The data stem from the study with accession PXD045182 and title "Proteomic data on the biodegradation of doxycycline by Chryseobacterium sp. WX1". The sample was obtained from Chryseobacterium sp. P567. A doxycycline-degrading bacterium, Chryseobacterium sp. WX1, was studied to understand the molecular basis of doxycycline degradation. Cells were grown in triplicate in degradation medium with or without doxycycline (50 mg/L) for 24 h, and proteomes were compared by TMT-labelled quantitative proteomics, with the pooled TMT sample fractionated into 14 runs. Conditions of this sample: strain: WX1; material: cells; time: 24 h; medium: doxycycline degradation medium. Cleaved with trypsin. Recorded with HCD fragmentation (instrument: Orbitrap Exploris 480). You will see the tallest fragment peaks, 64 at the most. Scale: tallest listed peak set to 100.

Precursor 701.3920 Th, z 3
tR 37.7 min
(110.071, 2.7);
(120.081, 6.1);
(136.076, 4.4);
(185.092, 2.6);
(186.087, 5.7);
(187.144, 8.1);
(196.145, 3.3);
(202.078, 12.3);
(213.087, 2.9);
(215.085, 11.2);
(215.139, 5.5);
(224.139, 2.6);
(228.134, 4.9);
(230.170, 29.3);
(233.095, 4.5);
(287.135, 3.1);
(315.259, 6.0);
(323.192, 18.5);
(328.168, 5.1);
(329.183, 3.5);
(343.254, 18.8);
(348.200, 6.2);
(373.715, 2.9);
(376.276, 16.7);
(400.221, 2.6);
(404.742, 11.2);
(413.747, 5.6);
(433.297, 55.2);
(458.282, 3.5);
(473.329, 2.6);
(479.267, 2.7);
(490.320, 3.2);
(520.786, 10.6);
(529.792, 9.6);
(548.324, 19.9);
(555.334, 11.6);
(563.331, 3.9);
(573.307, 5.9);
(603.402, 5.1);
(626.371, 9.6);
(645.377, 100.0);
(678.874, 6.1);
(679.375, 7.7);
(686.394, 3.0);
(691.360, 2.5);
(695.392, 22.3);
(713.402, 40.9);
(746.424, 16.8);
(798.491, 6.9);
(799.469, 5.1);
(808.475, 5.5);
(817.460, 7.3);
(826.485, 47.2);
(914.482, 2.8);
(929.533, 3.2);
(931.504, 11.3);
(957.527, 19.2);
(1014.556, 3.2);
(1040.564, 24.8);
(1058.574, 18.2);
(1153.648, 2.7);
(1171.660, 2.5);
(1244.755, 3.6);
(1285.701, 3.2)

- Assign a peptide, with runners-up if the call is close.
  [TMT6plex]-LPDASLMTINATPDGK[TMT6plex]
Match probability: 99%
Runners-up: n/a

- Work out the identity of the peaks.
  m/z 185.092: int PD-CO
m/z 186.087: int NA
m/z 187.144: int TI-CO
m/z 213.087: int PD
m/z 215.085: int MT-H2O
m/z 215.139: int TI
m/z 228.134: int IN
m/z 230.170: tag ion
m/z 233.095: int MT
m/z 287.135: int NAT
m/z 315.259: a1
m/z 323.192: y4 2+
m/z 329.183: int TIN
m/z 343.254: b1
m/z 373.715: y5 2+
m/z 376.276: y1
m/z 400.221: int TINA
m/z 433.297: y2
m/z 548.324: y3
m/z 555.334: b3
m/z 626.371: b4
m/z 645.377: y4
m/z 713.402: b5
m/z 746.424: y5
m/z 798.491: a6
m/z 808.475: b6-H2O
m/z 817.460: y6
m/z 826.485: b6
m/z 914.482: y7-NH3
m/z 929.533: a7
m/z 931.504: y7
m/z 957.527: b7
m/z 1040.564: b8-H2O
m/z 1058.574: b8
m/z 1153.648: b9-H2O
m/z 1171.660: b9
m/z 1285.701: b10

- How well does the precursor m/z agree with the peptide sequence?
  Error in ppm: +2.2 (calculated m/z 701.3904).

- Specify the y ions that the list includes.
  y1, y2, y3, y4, y5, y6 and y7.

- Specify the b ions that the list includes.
  b1, b3, b4, b5, b6, b7, b8, b9 and b10.